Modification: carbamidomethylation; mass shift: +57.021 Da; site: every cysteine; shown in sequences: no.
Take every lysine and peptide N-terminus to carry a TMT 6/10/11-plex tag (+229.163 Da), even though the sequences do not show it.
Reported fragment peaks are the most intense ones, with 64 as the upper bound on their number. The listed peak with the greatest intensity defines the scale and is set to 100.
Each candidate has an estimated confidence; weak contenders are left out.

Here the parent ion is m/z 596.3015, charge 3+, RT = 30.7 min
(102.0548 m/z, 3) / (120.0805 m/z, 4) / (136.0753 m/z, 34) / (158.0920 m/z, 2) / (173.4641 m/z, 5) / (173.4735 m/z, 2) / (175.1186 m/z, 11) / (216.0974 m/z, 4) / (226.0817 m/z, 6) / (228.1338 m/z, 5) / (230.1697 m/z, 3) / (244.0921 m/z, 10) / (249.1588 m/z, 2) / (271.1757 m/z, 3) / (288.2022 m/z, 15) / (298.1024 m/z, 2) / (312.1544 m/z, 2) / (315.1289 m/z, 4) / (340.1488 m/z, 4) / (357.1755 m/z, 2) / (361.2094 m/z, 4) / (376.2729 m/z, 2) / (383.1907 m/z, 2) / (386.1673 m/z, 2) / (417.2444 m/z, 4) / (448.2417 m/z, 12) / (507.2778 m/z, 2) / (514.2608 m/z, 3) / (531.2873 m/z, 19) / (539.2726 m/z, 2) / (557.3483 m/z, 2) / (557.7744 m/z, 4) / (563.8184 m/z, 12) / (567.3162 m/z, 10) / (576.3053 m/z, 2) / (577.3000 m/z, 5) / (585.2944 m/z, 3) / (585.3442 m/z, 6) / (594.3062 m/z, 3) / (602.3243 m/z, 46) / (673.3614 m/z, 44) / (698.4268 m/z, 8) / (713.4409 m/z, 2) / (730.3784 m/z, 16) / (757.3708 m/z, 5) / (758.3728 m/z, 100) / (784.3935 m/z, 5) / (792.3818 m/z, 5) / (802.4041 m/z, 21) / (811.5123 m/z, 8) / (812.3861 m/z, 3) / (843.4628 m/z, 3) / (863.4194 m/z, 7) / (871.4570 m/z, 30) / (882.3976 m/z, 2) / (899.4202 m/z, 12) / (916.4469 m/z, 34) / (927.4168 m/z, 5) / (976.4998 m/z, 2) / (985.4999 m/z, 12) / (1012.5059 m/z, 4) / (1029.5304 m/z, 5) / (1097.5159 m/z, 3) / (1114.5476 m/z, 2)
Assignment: MSFYLNEAANEIR
How sure: confident, 99%
Other contenders: none close
Precursor error: -5.4 ppm; Matched intensity: 84%; Bond coverage: 11 of 12; Measured neutral mass: 1785.883 Da
Peak annotations: 175.1186 (y1), 288.2022 (y2), 417.2444 (y3), 531.2873 (y4), 602.3243 (y5), 673.3614 (y6), 802.4041 (y7), 916.4469 (y8), 1029.5304 (y9), 361.2094 (b1), 448.2417 (b2), 758.3728 (b4), 871.4570 (b5), 985.4999 (b6), 1114.5476 (b7), 158.0920 (y1-NH3), 271.1757 (y2-NH3), 514.2608 (y4-NH3), 585.2944 (y5-NH3), 784.3935 (y7-H2O), 899.4202 (y8-NH3), 1012.5059 (y9-NH3), 577.3000 (b3-H2O), 1097.5159 (b7-NH3), 567.3162 (a3), 730.3784 (a4), 843.4628 (a5), 216.0974 (int(NE-CO)), 226.0817 (int(NE-H2O)), 228.1338 (int(LN)), 244.0921 (int(NE)), 315.1289 (int(NEA)), 357.1755 (int(LNE)), 386.1673 (int(NEAA)), 102.0548 (Imm-E), 120.0805 (Imm-F), 136.0753 (Imm-Y), 230.1697 (tag ion)

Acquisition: The sample was prepared from Thermochaetoides thermophila. Recorded for this sample: strain: CGMCC 3.17990; material: mycelium; medium: CCM medium; time: 3 days growth; temperature: 30, 50 and 55 °C mixed in one TMT set; fraction: 4. The protein sample was treated with trypsin for digestion. The instrument in this experiment was Q Exactive Plus; ions were fragmented by HCD.